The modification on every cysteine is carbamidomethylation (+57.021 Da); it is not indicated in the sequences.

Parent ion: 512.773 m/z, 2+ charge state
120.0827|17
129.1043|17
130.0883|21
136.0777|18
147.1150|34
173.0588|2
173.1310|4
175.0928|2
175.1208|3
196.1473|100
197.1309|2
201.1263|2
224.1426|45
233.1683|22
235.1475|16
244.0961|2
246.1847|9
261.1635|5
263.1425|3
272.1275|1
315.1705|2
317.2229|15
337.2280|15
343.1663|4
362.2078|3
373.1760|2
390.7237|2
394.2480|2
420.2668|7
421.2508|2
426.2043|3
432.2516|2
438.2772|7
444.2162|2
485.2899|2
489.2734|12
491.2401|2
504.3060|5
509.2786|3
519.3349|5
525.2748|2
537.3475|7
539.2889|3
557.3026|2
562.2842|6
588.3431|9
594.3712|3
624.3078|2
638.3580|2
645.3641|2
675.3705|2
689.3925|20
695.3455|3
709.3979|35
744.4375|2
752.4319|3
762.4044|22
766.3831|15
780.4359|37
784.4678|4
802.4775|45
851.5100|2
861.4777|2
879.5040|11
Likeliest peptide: YVSIANAMR
ID confidence: 90%
Mods: none | Elemental formula: C44H73N13O13S | Calculated monoisotopic mass: 1023.5172 Da | Intensity explained: 11% | Backbone bonds with an ion: 6 of 8 | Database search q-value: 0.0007 | Protein: Putative 2-succinyl-6-hydroxy-2,4-cyclohexadiene-1-carboxylate synthase (menH, A0A291BZY6) | Residues: 224-232 | Organism: Brochothrix thermosphacta | Observed mass: 1023.531 Da | Residues the ladder does not order: N6-M8
Fragment ions: y7 = 762.4044, imm. Y = 136.0777, a2 = 235.1475, y5 = 562.2842, b2 = 263.1425, y1 = 175.1208, y6 = 675.3705, y8 = 861.4777, y4 = 491.2401

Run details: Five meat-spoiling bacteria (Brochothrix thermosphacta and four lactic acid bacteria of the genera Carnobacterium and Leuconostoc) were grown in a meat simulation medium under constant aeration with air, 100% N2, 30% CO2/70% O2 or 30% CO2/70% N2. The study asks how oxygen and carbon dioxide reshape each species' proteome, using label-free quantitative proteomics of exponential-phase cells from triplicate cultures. Conditions of this sample: material: bacterial cells; medium: meat simulation medium; time: exponential growth phase. Protease for the digest: trypsin. The fragmentation method was HCD, and the measurements were made on Q Exactive HF-X.